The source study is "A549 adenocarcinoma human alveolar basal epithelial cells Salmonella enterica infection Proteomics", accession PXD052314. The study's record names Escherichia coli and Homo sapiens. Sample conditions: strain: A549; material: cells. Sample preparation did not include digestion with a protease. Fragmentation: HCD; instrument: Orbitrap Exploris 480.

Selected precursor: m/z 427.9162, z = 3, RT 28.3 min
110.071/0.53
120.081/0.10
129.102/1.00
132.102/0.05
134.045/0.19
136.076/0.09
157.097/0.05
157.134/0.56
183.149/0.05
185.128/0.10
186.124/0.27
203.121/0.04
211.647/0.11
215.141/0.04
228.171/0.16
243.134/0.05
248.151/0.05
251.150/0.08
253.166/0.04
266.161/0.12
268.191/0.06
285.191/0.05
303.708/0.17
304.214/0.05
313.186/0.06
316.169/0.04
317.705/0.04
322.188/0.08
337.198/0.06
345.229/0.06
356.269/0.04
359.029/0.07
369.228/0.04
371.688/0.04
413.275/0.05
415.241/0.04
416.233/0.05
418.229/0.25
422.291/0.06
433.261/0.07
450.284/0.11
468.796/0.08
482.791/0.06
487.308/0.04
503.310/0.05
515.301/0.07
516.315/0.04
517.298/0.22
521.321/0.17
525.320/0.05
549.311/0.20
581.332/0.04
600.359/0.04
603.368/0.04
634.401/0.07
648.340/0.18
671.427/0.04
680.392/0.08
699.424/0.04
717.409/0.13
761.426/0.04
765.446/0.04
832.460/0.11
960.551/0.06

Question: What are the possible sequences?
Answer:
#1 ALHKAIMVKGVD (0.99)

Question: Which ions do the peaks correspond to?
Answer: [(110.07, "imm(H)"), (129.10, "int. GV-CO"), (134.05, "y1"), (157.10, "int. GV"), (157.13, "a2"), (185.13, "b2"), (186.12, "int. KG"), (228.17, "int. VK"), (251.15, "int. LH"), (266.16, "int. HK"), (285.19, "int. VKG"), (316.17, "int. AIM"), (317.71, "b6 2+"), (322.19, "b3"), (337.20, "int. HKA"), (415.24, "int. AIMV"), (416.23, "int. MVKG"), (418.23, "y4"), (422.29, "a4"), (433.26, "b4-NH3"), (450.28, "b4"), (503.31, "b5-H2O"), (516.32, "b10-H2O 2+"), (517.30, "y5"), (521.32, "b5"), (525.32, "b10 2+"), (549.31, "y10 2+"), (634.40, "b6"), (648.34, "y6"), (761.43, "y7"), (765.45, "b7"), (832.46, "y8"), (960.55, "y9")]

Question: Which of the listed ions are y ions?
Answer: y1, y4, y5, y6, y7, y8, y9 and y10.

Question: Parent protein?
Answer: Annexin A1 (ANXA1, P04083, Homo sapiens), residues 50 to 61.

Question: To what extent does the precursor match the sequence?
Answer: The error is -0.6 ppm relative to the theoretical m/z of 427.9164.